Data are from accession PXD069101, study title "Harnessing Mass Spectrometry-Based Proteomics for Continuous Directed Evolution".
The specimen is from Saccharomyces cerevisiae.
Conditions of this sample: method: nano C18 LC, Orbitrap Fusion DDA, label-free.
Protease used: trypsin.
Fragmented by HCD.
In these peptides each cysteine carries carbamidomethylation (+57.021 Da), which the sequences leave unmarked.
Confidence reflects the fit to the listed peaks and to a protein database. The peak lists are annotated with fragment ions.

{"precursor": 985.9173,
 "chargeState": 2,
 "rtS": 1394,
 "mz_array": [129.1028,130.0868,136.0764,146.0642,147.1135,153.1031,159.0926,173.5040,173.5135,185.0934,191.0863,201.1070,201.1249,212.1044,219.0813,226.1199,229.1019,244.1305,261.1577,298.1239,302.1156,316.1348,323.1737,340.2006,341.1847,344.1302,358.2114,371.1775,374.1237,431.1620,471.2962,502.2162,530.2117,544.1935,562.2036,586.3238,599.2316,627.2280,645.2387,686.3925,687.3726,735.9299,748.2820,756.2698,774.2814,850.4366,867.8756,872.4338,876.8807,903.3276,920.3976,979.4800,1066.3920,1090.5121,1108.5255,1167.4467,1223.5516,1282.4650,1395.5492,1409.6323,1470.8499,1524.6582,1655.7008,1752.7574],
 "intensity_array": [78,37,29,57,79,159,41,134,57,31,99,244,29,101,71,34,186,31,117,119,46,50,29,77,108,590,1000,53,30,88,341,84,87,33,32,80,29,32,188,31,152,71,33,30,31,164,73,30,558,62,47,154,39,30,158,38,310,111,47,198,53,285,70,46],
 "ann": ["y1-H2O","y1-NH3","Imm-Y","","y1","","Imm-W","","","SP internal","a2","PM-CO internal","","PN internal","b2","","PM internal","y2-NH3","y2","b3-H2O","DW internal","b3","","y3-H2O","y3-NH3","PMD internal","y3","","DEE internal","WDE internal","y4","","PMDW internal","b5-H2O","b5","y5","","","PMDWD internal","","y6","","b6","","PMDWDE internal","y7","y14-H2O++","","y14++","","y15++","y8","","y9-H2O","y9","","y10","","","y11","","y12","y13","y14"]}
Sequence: MSPMDWDEEYTDLPNK
Match confidence: 0.99
Also possible: none in contention
Elemental formula: C85H123N19O31S2; Calculated mass: 1969.8074 Da; Error: +6.4 ppm; Explained intensity: 84%; Bonds covered: 15 of 15; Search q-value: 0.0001; From protein: Phosphoacetylglucosamine mutase (PCM1, P38628); Residues: 461-476; Observed mass: 1969.820 Da; Order not fixed by the main ion series: none